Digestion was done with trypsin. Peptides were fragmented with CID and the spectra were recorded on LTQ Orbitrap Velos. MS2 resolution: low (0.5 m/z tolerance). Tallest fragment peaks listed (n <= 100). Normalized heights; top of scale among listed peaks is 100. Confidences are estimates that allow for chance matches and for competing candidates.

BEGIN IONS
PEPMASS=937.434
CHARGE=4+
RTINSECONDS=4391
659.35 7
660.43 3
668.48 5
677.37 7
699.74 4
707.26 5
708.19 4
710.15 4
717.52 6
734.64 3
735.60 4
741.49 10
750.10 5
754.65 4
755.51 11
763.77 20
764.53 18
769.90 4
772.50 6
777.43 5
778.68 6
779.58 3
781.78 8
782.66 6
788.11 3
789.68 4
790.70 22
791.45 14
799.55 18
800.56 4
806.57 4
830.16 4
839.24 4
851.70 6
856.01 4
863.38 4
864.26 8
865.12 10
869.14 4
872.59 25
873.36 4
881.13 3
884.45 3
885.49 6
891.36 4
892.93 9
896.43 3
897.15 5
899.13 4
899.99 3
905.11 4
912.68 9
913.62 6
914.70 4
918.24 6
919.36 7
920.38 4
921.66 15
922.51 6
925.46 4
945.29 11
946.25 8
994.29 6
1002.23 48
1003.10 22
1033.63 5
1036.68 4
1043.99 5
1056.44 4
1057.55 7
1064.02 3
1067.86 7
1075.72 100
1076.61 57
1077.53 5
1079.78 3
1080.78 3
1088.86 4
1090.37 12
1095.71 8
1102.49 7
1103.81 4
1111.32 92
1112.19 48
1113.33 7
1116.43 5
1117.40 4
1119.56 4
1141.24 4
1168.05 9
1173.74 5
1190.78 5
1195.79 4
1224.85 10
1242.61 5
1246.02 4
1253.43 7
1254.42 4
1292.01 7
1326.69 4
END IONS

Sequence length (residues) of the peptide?
Residue count: 33.

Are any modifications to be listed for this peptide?
Reportable modification: yes; oxidation on M31.

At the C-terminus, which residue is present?
K, lysine.

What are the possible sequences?
* YYHVNADMTFGNLAFNPDDYHAAVDEVIAAM[+15.9949]KK - 0.98

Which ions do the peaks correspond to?
y19++ = 1075.72 | y20++ = 1111.32 | y18++ = 1002.23 | b13++ = 763.77 | b14++ = 799.55 | y17++ = 945.29 | y22++ = 1224.85 | y21++ = 1168.05 | b10 = 1242.61 | y10 = 1119.56 | b7 = 863.38

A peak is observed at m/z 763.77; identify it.
The ion observed at m/z 763.77 is b13++. It represents the first 13 residues (YYHVNADMTFGNL), charge 2+.

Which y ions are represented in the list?
y10, y17, y18, y19, y20, y21 and y22.

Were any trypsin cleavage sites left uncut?
Missed cleavage count: 1; located after K32.

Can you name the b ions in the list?
b7, b10, b13 and b14.